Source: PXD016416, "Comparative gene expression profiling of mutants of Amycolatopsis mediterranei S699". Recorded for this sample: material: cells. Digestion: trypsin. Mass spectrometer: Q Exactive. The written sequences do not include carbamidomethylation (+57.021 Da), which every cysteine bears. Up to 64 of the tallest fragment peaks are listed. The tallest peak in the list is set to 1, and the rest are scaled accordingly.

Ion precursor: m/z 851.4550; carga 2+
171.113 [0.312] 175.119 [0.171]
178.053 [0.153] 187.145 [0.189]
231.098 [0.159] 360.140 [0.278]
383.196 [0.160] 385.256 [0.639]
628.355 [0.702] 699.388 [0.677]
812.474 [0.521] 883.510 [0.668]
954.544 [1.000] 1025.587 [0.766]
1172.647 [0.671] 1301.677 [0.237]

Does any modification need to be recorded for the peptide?
The answer is no.

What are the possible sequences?
AVTEEFAAALAGWPIR (high, 99%)

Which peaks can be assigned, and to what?
| m/z | ion |
|---|---|
| 175.119 | y1+ |
| 385.256 | y3+ |
| 628.355 | y5+ |
| 699.388 | y6+ |
| 812.474 | y7+ |
| 883.510 | y8+ |
| 954.544 | y9+ |
| 1025.587 | y10+ |
| 1172.647 | y11+ |
| 1301.677 | y12+ |
| 171.113 | b2+ |
| 383.196 | b4-H2O+ |
| 231.098 | internal TE |
| 360.140 | internal TEE |